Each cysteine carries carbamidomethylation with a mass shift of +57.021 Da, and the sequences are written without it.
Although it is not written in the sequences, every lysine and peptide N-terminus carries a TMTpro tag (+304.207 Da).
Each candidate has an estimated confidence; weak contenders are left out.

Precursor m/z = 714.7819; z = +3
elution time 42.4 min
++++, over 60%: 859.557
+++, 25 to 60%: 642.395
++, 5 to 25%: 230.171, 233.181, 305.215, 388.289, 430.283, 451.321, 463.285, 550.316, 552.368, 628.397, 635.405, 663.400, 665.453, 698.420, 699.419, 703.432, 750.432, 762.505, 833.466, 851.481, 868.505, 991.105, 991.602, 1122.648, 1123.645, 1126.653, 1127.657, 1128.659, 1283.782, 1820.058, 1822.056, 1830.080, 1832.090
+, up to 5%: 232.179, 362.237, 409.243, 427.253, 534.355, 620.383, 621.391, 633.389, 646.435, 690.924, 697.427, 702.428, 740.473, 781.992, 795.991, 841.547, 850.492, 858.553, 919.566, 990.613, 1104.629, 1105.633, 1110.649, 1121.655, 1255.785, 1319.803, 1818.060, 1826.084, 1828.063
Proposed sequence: GTSISTKPPLTK
How sure: secure
PTMs: only the fixed ones | Monoisotopic mass: 2141.3241 Da | Backbone bonds with an ion: 11 of 11 | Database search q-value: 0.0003 | Protein: Replication factor C subunit 4 (RFC4, P35249) | Location: 7-18 | Taxon: Homo sapiens | Neutral mass: 2141.324 Da
Assignments: y5 859.557 | b7 2+ 642.395 | y4 762.505 | y2 552.368 | cleaved tag 305.215 | y1 451.321 | b4 663.400 | b3 550.316 | b5 750.432 | y5 2+ 430.283 | y3 665.453 | b6 851.481 | b7 1283.782 | a4 635.405 | b6-H2O 833.466 | b2 463.285 | b1 362.237 | y5-H2O 841.547 | b10 2+ 795.991 | internal-STK 621.391 | b7-H2O 2+ 633.389 | a7 1255.785 | b8 2+ 690.924 | y8 2+ 740.473 | y2-H2O 534.355 | internal-PPLT 409.243 | y6 2+ 646.435

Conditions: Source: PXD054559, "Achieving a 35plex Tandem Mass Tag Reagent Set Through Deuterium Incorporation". The sample was sourced from Homo sapiens. Recorded for this sample: material: cells. The protease used was trypsin. MS2 fragmentation method: HCD.